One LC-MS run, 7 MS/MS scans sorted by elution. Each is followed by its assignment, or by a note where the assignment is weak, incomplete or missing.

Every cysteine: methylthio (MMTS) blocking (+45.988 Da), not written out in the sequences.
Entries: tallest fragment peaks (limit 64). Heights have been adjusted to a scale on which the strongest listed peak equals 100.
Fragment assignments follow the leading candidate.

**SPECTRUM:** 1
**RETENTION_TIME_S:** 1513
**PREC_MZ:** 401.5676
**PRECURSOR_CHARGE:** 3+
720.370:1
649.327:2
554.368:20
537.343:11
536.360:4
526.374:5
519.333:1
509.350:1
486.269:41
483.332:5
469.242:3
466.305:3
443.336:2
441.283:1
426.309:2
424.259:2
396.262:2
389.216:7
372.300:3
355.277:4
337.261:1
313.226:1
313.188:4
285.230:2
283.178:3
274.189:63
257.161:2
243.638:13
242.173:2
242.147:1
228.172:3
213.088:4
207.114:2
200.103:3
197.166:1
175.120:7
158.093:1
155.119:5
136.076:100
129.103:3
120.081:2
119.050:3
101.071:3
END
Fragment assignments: immonium Q (101.071); immonium Y (136.076); y1-NH3 (158.093); y1 (175.120); QA internal (200.103); PD internal (213.088); y4++ (243.638); y2-NH3 (257.161); y2 (274.189); IQA internal (313.188); b3-H2O (337.261); y3 (389.216); b4-NH3 (466.305); y4-NH3 (469.242); b4 (483.332); y4 (486.269); a5 (526.374); b5-H2O (536.360); b5-NH3 (537.343); b5 (554.368); y5 (649.327); y6 (720.370)
Plausible peptides:
- KLIQAYPDVR (confidence 99%)
Calculated mass: 1201.6819 Da | Error: -0.8 ppm | Bonds covered: 6 of 9 | Order not fixed by the main ion series: K1-Q4

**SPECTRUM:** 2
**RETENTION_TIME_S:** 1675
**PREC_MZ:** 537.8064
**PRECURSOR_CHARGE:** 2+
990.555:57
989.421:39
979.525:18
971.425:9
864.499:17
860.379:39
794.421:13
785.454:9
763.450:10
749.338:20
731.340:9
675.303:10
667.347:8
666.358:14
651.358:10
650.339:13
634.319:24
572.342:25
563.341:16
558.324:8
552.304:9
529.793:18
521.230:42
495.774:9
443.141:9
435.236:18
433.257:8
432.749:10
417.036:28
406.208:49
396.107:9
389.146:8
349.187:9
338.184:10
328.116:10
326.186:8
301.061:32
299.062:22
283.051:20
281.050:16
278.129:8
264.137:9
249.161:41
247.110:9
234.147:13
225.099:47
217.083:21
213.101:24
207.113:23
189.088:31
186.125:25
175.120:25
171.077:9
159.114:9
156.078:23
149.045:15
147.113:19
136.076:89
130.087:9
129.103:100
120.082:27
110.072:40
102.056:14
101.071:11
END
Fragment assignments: immonium H (110.072); y1 (156.078); y2 (213.101); b2 (225.099); y3 (326.186); b3 (338.184)
Plausible peptides:
- SHINVVVIGH (confidence 30%)

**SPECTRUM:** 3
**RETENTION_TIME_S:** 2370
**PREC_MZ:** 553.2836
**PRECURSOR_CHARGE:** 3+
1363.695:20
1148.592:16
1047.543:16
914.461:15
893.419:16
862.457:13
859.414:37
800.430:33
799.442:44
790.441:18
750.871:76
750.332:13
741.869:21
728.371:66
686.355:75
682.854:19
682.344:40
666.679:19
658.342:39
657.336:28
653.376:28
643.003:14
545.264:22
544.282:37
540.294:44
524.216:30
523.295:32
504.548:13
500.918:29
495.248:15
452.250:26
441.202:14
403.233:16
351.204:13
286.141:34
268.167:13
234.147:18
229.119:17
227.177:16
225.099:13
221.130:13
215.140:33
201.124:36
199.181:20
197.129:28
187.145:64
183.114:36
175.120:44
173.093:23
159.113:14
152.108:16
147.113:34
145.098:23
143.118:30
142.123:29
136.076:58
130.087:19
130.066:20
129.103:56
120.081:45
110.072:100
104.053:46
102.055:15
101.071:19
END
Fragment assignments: immonium Q (101.071); immonium M (104.053); immonium F (120.081); y1-H2O (129.103); y1-NH3 (130.087); immonium Y (136.076); y1 (147.113); y3 (351.204); y4 (452.250); y5 (523.295); b7 (657.336); y6 (686.355); b8 (728.371); y7 (799.442); b9 (859.414)
Plausible peptides:
- KGQGASQAMLYATGFK (confidence 99%)
Calculated mass: 1656.8294 Da | Error: -0.2 ppm | Bonds covered: 8 of 15 | Order not fixed by the main ion series: K1-Q7, G14-F15

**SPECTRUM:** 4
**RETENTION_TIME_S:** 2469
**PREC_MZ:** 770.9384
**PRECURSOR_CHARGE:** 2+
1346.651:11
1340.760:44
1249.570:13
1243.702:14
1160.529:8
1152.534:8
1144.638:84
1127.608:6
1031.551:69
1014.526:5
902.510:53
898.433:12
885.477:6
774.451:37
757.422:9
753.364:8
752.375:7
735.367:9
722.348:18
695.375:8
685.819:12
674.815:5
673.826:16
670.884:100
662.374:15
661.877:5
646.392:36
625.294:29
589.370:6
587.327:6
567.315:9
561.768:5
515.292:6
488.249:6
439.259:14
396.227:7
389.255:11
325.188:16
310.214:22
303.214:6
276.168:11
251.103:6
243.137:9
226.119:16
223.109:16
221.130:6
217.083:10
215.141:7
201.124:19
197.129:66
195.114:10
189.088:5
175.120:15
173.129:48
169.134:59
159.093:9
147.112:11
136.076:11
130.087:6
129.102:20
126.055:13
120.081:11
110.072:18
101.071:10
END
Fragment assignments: immonium Q (101.071); VP-CO internal (169.134); a2 (173.129); y1 (175.120); VP internal (197.129); b2 (201.124); IT internal (215.141); LE internal (243.137); y2 (276.168); PVL internal (310.214); y3 (389.255); PVLE internal (439.259); PVLEQ internal (567.315); y5 (589.370); y6 (646.392); y12-H2O++ (661.877); y12-NH3++ (662.374); y12++ (670.884); PVLEQQ internal (695.375); y7-NH3 (757.422); y7 (774.451); y8-NH3 (885.477); y8 (902.510); y9-NH3 (1014.526); y9 (1031.551); y10-NH3 (1127.608); y10 (1144.638); y11 (1243.702); y12 (1340.760)
Plausible peptides:
- TVPVLEQQGTVITR (confidence 99%)
Calculated mass: 1539.8621 Da | Error: +0.1 ppm | Bonds covered: 11 of 13 | Order not fixed by the main ion series: T1-V2, T10-V11

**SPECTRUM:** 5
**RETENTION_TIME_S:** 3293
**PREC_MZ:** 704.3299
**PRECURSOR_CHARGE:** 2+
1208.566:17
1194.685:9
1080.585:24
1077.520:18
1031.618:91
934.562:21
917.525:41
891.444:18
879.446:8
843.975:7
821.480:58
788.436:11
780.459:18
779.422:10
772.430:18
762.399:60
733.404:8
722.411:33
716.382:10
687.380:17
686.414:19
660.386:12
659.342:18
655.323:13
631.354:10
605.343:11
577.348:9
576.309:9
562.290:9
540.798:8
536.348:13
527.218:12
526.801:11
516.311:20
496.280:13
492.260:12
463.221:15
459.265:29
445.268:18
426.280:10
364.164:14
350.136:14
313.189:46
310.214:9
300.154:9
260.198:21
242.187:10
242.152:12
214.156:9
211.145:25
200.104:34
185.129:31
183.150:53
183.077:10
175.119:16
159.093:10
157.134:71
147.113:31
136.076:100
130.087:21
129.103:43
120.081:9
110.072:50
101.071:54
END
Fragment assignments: immonium Q (101.071); immonium Y (136.076); immonium W (159.093); b2-NH3 (183.077); b2 (200.104); y6 (762.399); y7 (891.444); y8 (1077.520); y9 (1208.566)
Plausible peptides:
- AQMWEPVYRPM (confidence 70%)

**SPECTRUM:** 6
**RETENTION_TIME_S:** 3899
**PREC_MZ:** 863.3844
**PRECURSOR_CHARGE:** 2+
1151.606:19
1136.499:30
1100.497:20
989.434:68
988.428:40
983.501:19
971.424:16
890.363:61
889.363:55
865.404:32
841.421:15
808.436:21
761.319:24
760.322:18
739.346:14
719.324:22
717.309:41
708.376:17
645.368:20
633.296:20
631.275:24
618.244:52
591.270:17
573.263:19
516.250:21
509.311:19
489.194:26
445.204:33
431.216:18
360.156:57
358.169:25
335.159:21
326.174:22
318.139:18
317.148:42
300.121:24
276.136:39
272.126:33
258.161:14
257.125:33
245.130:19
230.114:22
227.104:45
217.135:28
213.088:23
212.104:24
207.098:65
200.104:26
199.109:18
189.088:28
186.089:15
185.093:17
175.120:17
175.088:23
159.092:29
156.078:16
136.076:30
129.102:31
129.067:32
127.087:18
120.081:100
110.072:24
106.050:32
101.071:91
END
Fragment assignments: immonium Q (101.071); y1 (106.050); immonium F (120.081); a2 (129.102); y2-H2O (189.088); y2 (207.098); QGA internal (257.125); b3 (272.126); y3-H2O (317.148); y3 (335.159); DPF internal (360.156); y5-H2O (445.204); b5 (516.250); y6-H2O (573.263); y6 (591.270); PFDEE internal (618.244); b6 (631.275); PFDEEV internal (717.309); b7 (760.322); b8 (889.363); b8 M+1 (890.363); b9 (988.428)
Plausible peptides:
- VGDPFDEEVFQGAQTS (confidence 99%)
Calculated mass: 1724.7530 Da | Error: +0.7 ppm | Bonds covered: 10 of 15 | Order not fixed by the main ion series: V1-D3, P4-F5, Q11-A13

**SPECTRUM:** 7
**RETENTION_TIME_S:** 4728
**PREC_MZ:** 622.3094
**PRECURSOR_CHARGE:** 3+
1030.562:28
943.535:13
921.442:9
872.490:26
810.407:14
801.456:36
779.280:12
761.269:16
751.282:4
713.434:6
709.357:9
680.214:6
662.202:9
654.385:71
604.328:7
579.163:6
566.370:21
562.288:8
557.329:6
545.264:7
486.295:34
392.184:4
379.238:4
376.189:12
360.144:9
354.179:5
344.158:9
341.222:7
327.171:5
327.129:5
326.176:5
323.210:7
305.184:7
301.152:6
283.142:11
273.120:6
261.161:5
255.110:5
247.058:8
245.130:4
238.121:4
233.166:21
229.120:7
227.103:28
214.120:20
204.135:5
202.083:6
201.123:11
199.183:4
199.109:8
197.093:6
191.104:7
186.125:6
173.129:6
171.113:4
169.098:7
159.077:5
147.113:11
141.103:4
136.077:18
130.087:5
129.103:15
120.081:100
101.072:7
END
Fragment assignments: immonium Q (101.072); immonium F (120.081); y1-H2O (129.103); y1-NH3 (130.087); immonium Y (136.077); y1 (147.113); y2-H2O (186.125); y2 (204.135); a2 (233.166); b2 (261.161); y3 (305.184); b3 (376.189); DLY internal (392.184); y5-NH3 (545.264); y5 (562.288); y6 (709.357); y7 (810.407); y8-NH3 (921.442)
Plausible peptides:
- FIDLYAGFQTFQETGK (confidence 98%)
Calculated mass: 1863.9043 Da | Error: +1.1 ppm | Bonds covered: 8 of 15 | Order not fixed by the main ion series: F1-I2, L4-Q9, Q12-E13

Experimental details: Species sampled: Saccharomyces cerevisiae. Sample details: material: mitochondria; method: Orbitrap Exploris 480, DDA positive mode. Digestion of the proteins employed trypsin.